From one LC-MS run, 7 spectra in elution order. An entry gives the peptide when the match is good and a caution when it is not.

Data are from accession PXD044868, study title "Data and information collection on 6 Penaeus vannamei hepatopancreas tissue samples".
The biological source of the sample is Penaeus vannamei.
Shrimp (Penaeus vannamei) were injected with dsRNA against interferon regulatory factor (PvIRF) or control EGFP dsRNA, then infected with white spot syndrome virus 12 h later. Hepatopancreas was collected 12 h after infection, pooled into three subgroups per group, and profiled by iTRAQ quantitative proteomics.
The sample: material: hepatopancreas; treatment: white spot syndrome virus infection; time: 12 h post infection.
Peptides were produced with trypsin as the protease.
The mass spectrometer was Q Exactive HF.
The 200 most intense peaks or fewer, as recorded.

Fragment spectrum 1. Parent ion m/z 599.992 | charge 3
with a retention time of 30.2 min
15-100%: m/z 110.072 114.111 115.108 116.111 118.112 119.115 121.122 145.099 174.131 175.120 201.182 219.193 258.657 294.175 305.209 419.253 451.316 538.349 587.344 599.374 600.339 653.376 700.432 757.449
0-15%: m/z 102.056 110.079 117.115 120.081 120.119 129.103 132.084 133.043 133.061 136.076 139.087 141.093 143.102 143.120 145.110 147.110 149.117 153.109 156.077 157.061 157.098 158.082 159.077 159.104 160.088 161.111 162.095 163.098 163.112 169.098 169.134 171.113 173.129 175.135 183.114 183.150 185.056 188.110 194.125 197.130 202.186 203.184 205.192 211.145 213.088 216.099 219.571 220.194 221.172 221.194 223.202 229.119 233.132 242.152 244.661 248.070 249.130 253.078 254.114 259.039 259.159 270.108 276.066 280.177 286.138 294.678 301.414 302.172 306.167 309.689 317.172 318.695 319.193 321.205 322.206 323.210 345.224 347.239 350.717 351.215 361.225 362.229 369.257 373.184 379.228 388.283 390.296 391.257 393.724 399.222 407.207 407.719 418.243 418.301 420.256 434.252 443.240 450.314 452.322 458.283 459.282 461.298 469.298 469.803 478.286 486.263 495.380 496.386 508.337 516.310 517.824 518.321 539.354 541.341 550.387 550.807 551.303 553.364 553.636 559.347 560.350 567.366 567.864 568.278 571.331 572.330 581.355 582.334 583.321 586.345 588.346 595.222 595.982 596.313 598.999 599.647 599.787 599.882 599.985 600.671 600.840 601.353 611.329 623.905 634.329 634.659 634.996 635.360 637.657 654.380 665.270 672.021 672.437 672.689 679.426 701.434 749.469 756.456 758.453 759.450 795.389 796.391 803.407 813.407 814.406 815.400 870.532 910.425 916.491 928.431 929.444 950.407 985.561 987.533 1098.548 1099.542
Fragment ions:
* 451.32 = y1 +K[iTRAQ8plex]
* 538.35 = y2 +S
* 653.38 = y3 +N[Deamidated]
* 813.41 = y4 +C[Carbamidomethyl]
* 407.21 = y4++
* 928.43 = y5 +D
* 1098.55 = y7 +GI
* 419.25 = b1 +[iTRAQ8plex]-N
* 516.31 = b2 +P
* 587.34 = b3 +A
* 700.43 = b4 +L
* 757.45 = b5 +G
* 870.53 = b6 +I
* 985.56 = b7 +D
* 635.36 = y3-H2O
* 795.39 = y4-H2O
* 910.43 = y5-H2O
* 391.26 = a1
* 559.35 = a3
* 672.44 = a4
* 242.15 = ALG internal
* 286.14 = GID internal
* 399.22 = LGID internal
* 133.04 = immonium C(cam)
* 114.11 = reporter ion
* 115.11 = reporter ion
* 116.11 = reporter ion
* 117.12 = reporter ion
* 118.11 = reporter ion
* 119.12 = reporter ion
* 120.12 = reporter ion
* 121.12 = reporter ion
* 420.26 = b1 13C
* 452.32 = y1 13C
* 539.35 = y2 13C
* 560.35 = a3 13C
* 588.35 = b3 13C
* 654.38 = y3 13C
* 701.43 = b4 13C
* 758.45 = b5 13C
* 759.45 = b5 13C2
* 814.41 = y4 13C
* 1099.54 = y7 13C
Candidate sequences:
#1 [iTRAQ8plex]-NPALGIDC[Carbamidomethyl]N[Deamidated]SK[iTRAQ8plex]: 99%

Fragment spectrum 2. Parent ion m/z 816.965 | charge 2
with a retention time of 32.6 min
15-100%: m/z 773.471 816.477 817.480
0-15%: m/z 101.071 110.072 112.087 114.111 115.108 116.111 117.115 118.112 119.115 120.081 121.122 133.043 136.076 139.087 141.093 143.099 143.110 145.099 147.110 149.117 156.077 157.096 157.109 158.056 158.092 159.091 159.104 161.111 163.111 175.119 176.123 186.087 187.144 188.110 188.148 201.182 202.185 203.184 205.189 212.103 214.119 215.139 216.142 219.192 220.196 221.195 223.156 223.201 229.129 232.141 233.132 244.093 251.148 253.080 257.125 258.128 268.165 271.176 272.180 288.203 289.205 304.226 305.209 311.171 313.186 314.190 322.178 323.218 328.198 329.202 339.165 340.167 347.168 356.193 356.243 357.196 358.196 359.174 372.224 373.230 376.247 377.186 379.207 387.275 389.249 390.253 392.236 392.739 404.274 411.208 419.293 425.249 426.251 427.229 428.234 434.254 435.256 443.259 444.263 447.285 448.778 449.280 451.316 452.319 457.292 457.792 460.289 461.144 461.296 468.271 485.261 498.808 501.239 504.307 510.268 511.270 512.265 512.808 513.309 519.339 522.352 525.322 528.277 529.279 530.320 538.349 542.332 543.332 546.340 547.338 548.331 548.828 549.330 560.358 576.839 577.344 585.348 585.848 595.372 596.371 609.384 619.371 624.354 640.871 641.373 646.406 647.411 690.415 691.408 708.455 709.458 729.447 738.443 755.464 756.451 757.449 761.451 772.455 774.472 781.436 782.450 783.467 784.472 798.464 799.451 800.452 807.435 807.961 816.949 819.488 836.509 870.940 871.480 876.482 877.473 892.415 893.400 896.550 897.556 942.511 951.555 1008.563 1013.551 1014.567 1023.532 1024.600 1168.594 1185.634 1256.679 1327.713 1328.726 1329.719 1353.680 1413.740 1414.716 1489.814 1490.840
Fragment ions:
* 451.32 = y1 +K[iTRAQ8plex]
* 522.35 = y2 +A
* 609.38 = y3 +S
* 756.45 = y4 +F
* 871.48 = y5 +D
* 942.51 = y6 +A
* 1013.55 = y7 +A
* 1185.63 = y9 +TA
* 1256.68 = y10 +A
* 376.25 = b1 +[iTRAQ8plex]-A
* 447.29 = b2 +A
* 548.33 = b3 +T
* 619.37 = b4 +A
* 690.42 = b5 +A
* 761.45 = b6 +A
* 1023.53 = b8 +DF
* 738.44 = y4-H2O
* 530.32 = b3-H2O
* 419.29 = a2
* 305.21 = intact tag
* 114.11 = reporter ion
* 115.11 = reporter ion
* 116.11 = reporter ion
* 117.12 = reporter ion
* 118.11 = reporter ion
* 119.12 = reporter ion
* 121.12 = reporter ion
* 452.32 = y1 13C
* 549.33 = b3 13C
* 757.45 = y4 13C
Candidate sequences:
#1 [iTRAQ8plex]-AATAAADFSAK[iTRAQ8plex] via the M+1 peak: 90%

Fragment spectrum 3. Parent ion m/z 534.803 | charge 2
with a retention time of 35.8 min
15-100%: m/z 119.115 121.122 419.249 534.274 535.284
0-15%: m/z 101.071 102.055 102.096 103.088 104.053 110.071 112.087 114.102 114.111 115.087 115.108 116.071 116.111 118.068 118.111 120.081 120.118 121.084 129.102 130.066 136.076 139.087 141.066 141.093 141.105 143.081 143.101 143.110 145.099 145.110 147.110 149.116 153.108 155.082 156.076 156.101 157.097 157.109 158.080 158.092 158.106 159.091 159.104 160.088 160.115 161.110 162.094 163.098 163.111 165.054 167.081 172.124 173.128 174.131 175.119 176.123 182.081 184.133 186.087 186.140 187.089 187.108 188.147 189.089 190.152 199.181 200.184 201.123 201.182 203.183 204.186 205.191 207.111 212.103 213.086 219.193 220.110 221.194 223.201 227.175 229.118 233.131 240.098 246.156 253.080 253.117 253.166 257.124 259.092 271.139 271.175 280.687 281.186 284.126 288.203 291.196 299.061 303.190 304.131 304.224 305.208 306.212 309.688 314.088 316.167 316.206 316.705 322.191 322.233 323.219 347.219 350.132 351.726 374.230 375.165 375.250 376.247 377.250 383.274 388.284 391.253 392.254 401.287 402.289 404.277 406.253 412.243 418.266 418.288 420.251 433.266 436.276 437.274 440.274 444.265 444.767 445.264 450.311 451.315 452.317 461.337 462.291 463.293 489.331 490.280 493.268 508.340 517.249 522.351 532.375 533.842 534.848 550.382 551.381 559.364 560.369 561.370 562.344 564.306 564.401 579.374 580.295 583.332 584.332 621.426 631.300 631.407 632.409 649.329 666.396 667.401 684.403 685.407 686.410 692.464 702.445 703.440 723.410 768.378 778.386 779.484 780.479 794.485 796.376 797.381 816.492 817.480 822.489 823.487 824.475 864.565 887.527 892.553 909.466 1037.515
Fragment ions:
* 182.08 = y1 +Y
* 253.12 = y2 +A
* 376.25 = b1 +[iTRAQ8plex]-A
* 489.33 = b2 +L
* 560.37 = b3 +A
* 631.41 = b4 +A
* 702.45 = b5 +A
* 816.49 = b6 +N
* 887.53 = b7 +A
* 350.13 = y3-NH3
* 461.34 = a2
* 532.38 = a3
* 136.08 = immonium Y
* 114.10 = reporter ion
* 114.11 = reporter ion
* 115.11 = reporter ion
* 116.11 = reporter ion
* 118.11 = reporter ion
* 119.12 = reporter ion
* 120.12 = reporter ion
* 121.12 = reporter ion
* 377.25 = b1 13C
* 561.37 = b3 13C
* 632.41 = b4 13C
Candidate sequences:
#1 [iTRAQ8plex]-ALAAANAY: 85%

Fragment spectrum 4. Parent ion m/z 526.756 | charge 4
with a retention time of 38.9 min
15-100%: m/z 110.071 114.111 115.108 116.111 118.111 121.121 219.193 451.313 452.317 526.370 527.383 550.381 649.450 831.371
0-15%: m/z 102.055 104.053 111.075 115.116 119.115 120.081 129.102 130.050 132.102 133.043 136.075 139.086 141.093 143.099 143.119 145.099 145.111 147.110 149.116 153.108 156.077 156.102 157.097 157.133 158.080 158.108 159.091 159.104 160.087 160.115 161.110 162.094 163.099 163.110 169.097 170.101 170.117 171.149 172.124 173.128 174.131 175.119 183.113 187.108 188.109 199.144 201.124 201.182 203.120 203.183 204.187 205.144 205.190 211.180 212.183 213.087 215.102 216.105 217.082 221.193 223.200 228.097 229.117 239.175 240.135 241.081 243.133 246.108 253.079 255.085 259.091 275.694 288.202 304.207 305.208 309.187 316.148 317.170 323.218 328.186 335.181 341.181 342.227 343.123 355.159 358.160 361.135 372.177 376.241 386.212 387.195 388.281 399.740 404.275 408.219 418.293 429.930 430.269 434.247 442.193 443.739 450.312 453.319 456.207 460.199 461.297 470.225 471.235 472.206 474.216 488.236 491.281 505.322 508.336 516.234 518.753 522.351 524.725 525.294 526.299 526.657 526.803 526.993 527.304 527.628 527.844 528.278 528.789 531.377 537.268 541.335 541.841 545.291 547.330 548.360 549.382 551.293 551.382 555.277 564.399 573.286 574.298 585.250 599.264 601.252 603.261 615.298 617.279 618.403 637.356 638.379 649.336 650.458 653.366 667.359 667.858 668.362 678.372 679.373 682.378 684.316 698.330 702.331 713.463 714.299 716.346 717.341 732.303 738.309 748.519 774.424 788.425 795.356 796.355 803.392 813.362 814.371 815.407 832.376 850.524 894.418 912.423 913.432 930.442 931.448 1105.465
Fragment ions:
* 175.12 = y1 +R
* 472.21 = y3 +HC[Carbamidomethyl]
* 601.25 = y4 +E
* 738.31 = y5 +H
* 524.73 = y7++ +FY
* 1105.47 = y8 +G
* 434.25 = b1 +[iTRAQ8plex]-E
* 547.33 = b2 +L
* 678.37 = b3 +M
* 408.22 = b4++ +H
* 443.74 = b5++ +A
* 528.79 = b7++ +IG
* 228.10 = y3-NH3++
* 442.19 = y6-H2O++
* 491.28 = b6-H2O++
* 102.06 = immonium E
* 104.05 = immonium M
* 110.07 = immonium H
* 133.04 = immonium C(cam)
* 136.08 = immonium Y
* 305.21 = intact tag
* 114.11 = reporter ion
* 115.11 = reporter ion
* 115.12 = reporter ion
* 116.11 = reporter ion
* 118.11 = reporter ion
* 119.12 = reporter ion
* 121.12 = reporter ion
* 111.08 = immonium H 13C
* 679.37 = b3 13C
Candidate sequences:
#1 [iTRAQ8plex]-ELMHAIGFYHEHC[Carbamidomethyl]R: 80%

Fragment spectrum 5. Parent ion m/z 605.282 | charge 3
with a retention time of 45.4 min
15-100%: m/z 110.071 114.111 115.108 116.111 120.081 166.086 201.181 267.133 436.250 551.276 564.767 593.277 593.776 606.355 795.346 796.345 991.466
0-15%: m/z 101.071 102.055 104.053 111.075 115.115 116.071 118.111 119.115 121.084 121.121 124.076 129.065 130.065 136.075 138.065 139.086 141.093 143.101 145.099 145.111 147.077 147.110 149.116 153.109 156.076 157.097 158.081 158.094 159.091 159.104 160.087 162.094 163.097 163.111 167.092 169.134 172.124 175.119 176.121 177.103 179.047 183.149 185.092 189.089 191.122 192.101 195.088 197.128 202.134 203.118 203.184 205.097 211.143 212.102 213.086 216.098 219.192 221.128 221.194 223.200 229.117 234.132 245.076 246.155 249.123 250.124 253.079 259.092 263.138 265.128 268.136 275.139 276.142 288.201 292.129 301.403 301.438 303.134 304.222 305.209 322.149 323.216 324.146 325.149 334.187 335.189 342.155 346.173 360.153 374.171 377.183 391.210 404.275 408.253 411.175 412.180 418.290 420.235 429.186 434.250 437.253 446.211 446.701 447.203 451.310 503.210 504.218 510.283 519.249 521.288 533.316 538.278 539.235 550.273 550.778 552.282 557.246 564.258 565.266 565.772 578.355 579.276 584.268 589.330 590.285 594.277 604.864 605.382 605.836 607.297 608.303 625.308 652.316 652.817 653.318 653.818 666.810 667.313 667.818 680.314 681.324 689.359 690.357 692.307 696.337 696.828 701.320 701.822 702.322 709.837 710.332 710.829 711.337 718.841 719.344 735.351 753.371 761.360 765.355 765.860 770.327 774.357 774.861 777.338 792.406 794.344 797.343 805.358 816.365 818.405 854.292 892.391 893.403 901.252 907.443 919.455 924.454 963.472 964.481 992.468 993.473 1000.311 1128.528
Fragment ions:
* 166.09 = y1 +F
* 267.13 = y2 +T
* 436.25 = b1 +[iTRAQ8plex]-M
* 551.28 = b2 +D
* 680.31 = b3 +E
* 795.35 = b4 +D
* 892.39 = b5 +P
* 991.47 = b6 +V
* 1128.53 = b7 +H
* 564.77 = b7++
* 593.28 = b8++ +G
* 666.81 = b9++ +F
* 710.33 = b10++ +S
* 774.36 = b11++ +Q
* 249.12 = y2-H2O
* 377.18 = y3-H2O
* 805.36 = y7-H2O
* 777.34 = b4-H2O
* 584.27 = b8-H2O++
* 701.32 = b10-H2O++
* 765.36 = b11-H2O++
* 816.37 = b12-NH3++
* 408.25 = a1
* 652.32 = a3
* 963.47 = a6
* 167.09 = HG-CO internal
* 169.13 = PV-CO internal
* 177.10 = GF-CO internal
* 185.09 = DP-CO internal
* 195.09 = HG internal
* 197.13 = PV internal
* 205.10 = GF internal
* 213.09 = DP internal
* 216.10 = SQ internal
* 245.08 = DE internal
* 292.13 = GFS internal
* 334.19 = PVH internal
* 342.16 = HGF internal
* 391.21 = PVHG internal
* 429.19 = HGFS internal
* 538.28 = PVHGF internal
* 625.31 = PVHGFS internal
* 101.07 = immonium Q
* 102.06 = immonium E
* 104.05 = immonium M
* 110.07 = immonium H
* 305.21 = intact tag
* 114.11 = reporter ion
* 115.11 = reporter ion
* 115.12 = reporter ion
* 116.11 = reporter ion
* 118.11 = reporter ion
* 119.12 = reporter ion
* 121.12 = reporter ion
* 111.08 = immonium H 13C
* 250.12 = y2-H2O 13C
* 268.14 = y2 13C
* 437.25 = b1 13C
* 552.28 = b2 13C
* 565.27 = b7++ 13C
* 565.77 = b7++ 13C2
* 593.78 = b8++ 13C
* 594.28 = b8++ 13C2
* 667.31 = b9++ 13C
* 667.82 = b9++ 13C2
* 681.32 = b3 13C
* 701.82 = b10-H2O++ 13C
* 702.32 = b10-H2O++ 13C2
* 710.83 = b10++ 13C
* 711.34 = b10++ 13C2
* 765.86 = b11-H2O++ 13C
* 774.86 = b11++ 13C
* 796.35 = b4 13C
* 797.34 = b4 13C2
* 964.48 = a6 13C
* 992.47 = b6 13C
* 993.47 = b6 13C2
Candidate sequences:
#1 [iTRAQ8plex]-MDEDPVHGFSQTF: 99%

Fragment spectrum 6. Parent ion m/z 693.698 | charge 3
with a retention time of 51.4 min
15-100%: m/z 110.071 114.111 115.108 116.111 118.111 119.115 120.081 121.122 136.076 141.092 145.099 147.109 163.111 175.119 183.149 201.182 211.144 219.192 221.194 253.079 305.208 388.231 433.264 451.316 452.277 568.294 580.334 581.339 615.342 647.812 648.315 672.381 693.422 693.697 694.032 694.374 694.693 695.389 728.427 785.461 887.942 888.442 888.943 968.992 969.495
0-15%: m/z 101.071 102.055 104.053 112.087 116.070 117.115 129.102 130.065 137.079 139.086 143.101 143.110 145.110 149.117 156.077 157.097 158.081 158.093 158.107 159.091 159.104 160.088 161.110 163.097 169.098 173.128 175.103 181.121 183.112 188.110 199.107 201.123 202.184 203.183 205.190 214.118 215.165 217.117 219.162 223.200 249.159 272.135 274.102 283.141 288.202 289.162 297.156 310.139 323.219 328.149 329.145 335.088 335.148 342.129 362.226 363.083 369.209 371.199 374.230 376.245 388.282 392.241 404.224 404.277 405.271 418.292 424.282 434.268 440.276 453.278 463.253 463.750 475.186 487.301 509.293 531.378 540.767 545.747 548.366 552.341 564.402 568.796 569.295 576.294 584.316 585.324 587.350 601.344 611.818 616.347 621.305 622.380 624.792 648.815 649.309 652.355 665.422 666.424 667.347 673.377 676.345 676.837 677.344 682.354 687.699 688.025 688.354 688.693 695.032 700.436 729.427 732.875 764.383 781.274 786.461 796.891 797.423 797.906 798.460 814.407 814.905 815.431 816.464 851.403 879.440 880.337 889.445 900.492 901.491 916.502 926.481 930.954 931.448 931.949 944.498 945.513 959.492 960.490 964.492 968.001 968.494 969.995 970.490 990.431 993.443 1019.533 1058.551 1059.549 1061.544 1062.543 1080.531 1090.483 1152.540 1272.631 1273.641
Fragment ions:
* 175.12 = y1 +R
* 289.16 = y2 +N
* 388.23 = y3 +V
* 487.30 = y4 +V
* 601.34 = y5 +N
* 672.38 = y6 +A
* 785.46 = y7 +I
* 568.29 = y11++
* 676.35 = y13++ +SE
* 732.88 = y14++ +I
* 814.41 = y15++ +Y
* 452.28 = b1 +[iTRAQ8plex]-F
* 615.34 = b2 +Y
* 728.43 = b3 +I
* 944.50 = b5 +SE
* 1058.55 = b7 +GG
* 158.09 = y1-NH3
* 272.14 = y2-NH3
* 371.20 = y3-NH3
* 584.32 = y5-NH3
* 1061.54 = y10-NH3
* 926.48 = b5-H2O
* 424.28 = a1
* 587.35 = a2
* 700.44 = a3
* 687.70 = parent-H2O+++
* 688.03 = parent-NH3+++
* 693.70 = parent+++
* 214.12 = GGV internal
* 274.10 = SEG internal
* 102.06 = immonium E
* 112.09 = immonium R-NH3
* 136.08 = immonium Y
* 114.11 = reporter ion
* 115.11 = reporter ion
* 116.11 = reporter ion
* 117.12 = reporter ion
* 118.11 = reporter ion
* 119.12 = reporter ion
* 121.12 = reporter ion
* 137.08 = immonium Y 13C
* 453.28 = b1 13C
* 568.80 = y11++ 13C
* 569.30 = y11++ 13C2
* 585.32 = y5-NH3 13C
* 616.35 = b2 13C
* 688.35 = parent-NH3+++ 13C
* 688.69 = parent-NH3+++ 13C2
* 694.03 = parent+++ 13C
* 729.43 = b3 13C
* 786.46 = y7 13C
* 814.91 = y15++ 13C
* 1059.55 = b7 13C
* 1062.54 = y10-NH3 13C
Candidate sequences:
#1 [iTRAQ8plex]-FYISEGGVDIANVVNR and a sodium ion in place of a proton (+21.982 Da), position not fixed by the fragments: 90%

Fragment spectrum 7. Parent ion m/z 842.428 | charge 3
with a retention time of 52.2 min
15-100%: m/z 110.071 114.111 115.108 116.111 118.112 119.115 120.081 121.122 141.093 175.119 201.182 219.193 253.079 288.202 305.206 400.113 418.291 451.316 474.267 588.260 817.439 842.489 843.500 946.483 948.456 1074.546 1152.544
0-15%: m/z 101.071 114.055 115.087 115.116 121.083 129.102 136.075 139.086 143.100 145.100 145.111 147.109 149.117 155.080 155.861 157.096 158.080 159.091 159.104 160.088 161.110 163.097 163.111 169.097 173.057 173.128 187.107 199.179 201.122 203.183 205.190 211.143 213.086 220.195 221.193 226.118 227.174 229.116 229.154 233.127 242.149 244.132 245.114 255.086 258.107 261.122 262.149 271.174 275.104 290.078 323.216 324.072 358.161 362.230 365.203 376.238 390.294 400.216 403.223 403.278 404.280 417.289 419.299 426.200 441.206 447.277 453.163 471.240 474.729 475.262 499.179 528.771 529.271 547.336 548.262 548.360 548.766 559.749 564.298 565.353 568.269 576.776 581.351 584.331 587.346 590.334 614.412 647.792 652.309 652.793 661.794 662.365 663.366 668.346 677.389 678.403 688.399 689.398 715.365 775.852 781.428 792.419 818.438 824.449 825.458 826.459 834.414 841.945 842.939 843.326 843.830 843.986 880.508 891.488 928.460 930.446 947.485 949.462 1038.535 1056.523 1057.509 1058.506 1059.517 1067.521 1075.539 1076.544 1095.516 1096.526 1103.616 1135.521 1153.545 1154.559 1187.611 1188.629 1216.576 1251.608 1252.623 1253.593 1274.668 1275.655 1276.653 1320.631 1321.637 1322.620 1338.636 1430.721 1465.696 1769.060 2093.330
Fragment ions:
* 175.12 = y1 +R
* 288.20 = y2 +I
* 474.27 = y4 +GE
* 587.35 = y5 +L
* 688.40 = y6 +T
* 817.44 = y7 +E
* 946.48 = y8 +E
* 1074.55 = y9 +Q
* 1187.61 = y10 +I
* 1274.67 = y11 +S
* 1430.72 = y13 +GV
* 418.29 = b1 +[iTRAQ8plex]-I
* 547.34 = b2 +E
* 662.37 = b3 +D
* 834.41 = b5 +GN[Deamidated]
* 948.46 = b6 +N
* 1095.52 = b7 +F
* 1152.54 = b8 +G
* 1251.61 = b9 +V
* 1338.64 = b10 +S
* 271.17 = y2-NH3
* 400.22 = y3-NH3
* 928.46 = y8-H2O
* 1056.52 = y9-H2O
* 1057.51 = y9-NH3
* 528.77 = y9-H2O++
* 930.45 = b6-H2O
* 1135.52 = b8-NH3
* 1320.63 = b10-H2O
* 1321.64 = b10-NH3
* 390.29 = a1
* 1067.52 = a7
* 129.10 = GV-CO internal
* 157.10 = GV internal
* 169.10 = VS-H2O internal
* 173.13 = SI-CO internal
* 187.11 = VS internal
* 201.12 = SI internal
* 242.15 = IQ internal
* 258.11 = QE internal
* 101.07 = immonium Q
* 114.11 = reporter ion
* 115.11 = reporter ion
* 115.12 = reporter ion
* 116.11 = reporter ion
* 118.11 = reporter ion
* 119.12 = reporter ion
* 121.12 = reporter ion
* 529.27 = y9-H2O++ 13C
* 663.37 = b3 13C
* 689.40 = y6 13C
* 818.44 = y7 13C
* 947.49 = y8 13C
* 949.46 = b6 13C
* 1058.51 = y9-NH3 13C
* 1059.52 = y9-NH3 13C2
* 1096.53 = b7 13C
* 1153.55 = b8 13C
* 1154.56 = b8 13C2
Candidate sequences:
#1 [iTRAQ8plex]-IEDGN[Deamidated]NFGVSIQEETLGEIR: 90%
#2 [iTRAQ8plex]-IEDGNN[Deamidated]FGVSIQEETLGEIR: 5%
Same sequence; the site is what is uncertain.